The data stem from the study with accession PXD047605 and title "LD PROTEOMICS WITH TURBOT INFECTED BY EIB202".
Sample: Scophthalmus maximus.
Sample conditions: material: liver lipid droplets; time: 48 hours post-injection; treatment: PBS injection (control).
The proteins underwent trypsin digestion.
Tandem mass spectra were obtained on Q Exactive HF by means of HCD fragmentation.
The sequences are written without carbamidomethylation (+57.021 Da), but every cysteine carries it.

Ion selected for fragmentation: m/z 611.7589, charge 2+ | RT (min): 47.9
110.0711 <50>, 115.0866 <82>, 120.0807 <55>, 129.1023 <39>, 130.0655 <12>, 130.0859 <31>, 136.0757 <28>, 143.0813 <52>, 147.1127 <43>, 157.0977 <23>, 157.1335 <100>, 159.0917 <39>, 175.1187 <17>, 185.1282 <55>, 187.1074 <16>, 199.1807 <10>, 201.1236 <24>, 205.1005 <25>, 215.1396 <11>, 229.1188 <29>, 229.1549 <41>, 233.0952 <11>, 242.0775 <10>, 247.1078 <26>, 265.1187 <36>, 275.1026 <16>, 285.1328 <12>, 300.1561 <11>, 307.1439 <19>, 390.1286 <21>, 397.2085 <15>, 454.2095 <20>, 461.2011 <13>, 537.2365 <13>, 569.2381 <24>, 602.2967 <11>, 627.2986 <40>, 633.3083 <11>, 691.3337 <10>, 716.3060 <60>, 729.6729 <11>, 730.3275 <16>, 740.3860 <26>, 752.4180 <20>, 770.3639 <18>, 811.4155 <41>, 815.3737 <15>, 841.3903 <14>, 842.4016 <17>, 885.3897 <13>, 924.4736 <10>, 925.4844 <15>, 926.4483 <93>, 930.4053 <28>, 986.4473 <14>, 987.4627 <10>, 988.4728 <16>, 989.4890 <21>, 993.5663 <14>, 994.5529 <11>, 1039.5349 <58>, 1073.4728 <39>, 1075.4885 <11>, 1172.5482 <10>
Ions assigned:
147.1127	y(1) +K
307.1439	y(2) +C
454.2095	y(3) +F
569.2381	y(4) +D
716.3060	y(5) +F
815.3737	y(6) +V
930.4053	y(7) +D
129.1023	y(1)-H2O
130.0859	y(1)-NH3
275.1026	b(2)-H2O
390.1286	b(3)-H2O
265.1187	a(2)
120.0807	immonium F
136.0757	immonium Y
Candidate sequences: {"EYDVFDFCK": "99%"}
PTMs: only the fixed ones
Chemical formula: C56H75N11O18S
Calculated mass: 1221.5012 Da
Precursor mass error: +1.7 ppm
Share of listed intensity explained: 26%
Backbone bonds with an ion: 7 of 8
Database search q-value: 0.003
Peptide ends: one end was not made by the enzyme